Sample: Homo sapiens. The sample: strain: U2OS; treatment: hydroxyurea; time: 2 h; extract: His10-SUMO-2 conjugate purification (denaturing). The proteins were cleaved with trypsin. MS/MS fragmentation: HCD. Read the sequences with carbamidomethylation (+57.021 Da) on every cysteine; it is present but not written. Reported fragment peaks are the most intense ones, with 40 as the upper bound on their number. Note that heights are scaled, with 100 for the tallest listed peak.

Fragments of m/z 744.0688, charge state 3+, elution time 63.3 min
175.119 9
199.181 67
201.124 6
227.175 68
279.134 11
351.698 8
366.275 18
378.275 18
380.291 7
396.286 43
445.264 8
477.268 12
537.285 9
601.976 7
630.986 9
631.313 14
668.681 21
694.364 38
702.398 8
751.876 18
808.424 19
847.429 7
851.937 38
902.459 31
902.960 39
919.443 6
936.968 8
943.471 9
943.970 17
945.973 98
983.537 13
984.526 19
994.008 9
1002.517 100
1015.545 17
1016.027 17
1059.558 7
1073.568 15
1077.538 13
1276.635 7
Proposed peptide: LLLSTSLDAKDELEERLER (0.99)
Calculated mass: 2229.1852 Da
Precursor mass error: -0.3 ppm
Share of listed intensity explained: 70%
Bond coverage: 10 of 18
Protein's organism: Homo sapiens
Measured neutral mass: 2229.185 Da
Order not shown by the fragments: A9-D11, E12-E14, E15-E18
Fragment assignments:
| m/z | ion |
|---|---|
| 175.119 | y1 |
| 199.181 | a2 |
| 201.124 | internal LS |
| 227.175 | b2 |
| 351.698 | y5^2 |
| 537.285 | y8^2 |
| 630.986 | y16^3 |
| 668.681 | y17^3 |
| 694.364 | y11^2 |
| 702.398 | y5 |
| 751.876 | y12^2 |
| 808.424 | y13^2 |
| 851.937 | y14^2 |
| 902.459 | y15^2 |
| 902.960 | y15^2+i |
| 936.968 | y16-18^2 |
| 945.973 | y16^2 |
| 994.008 | y17-17^2 |
| 1002.517 | y17^2 |
| 1073.568 | y8 |